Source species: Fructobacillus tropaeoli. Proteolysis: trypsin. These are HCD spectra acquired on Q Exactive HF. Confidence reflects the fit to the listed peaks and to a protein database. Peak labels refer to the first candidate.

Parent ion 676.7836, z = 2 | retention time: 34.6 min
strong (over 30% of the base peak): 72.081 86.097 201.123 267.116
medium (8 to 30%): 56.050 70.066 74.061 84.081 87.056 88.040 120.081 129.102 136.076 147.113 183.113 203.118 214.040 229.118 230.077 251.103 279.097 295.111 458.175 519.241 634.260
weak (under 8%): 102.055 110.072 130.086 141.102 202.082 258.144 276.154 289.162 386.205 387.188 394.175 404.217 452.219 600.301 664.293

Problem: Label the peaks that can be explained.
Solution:
147.113 → y(1)
276.154 → y(2)
404.217 → y(3)
519.241 → y(4)
634.260 → y(5)
229.118 → b(2)
129.102 → y(1)-H2O
130.086 → y(1)-NH3
258.144 → y(2)-H2O
386.205 → y(3)-H2O
387.188 → y(3)-NH3
88.040 → a(1)
201.123 → a(2)
202.082 → ND-CO internal
230.077 → ND internal
84.081 → immonium K-NH3
86.097 → immonium L/I
87.056 → immonium N
102.055 → immonium E
120.081 → immonium F

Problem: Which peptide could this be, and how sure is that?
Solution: DLNDNFDDQEK
Certainty: near certain, 99%
Other candidates: none

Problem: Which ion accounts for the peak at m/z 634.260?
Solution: The ion observed at m/z 634.260 is y(5). It represents the last 5 residues (DDQEK), charge 1+.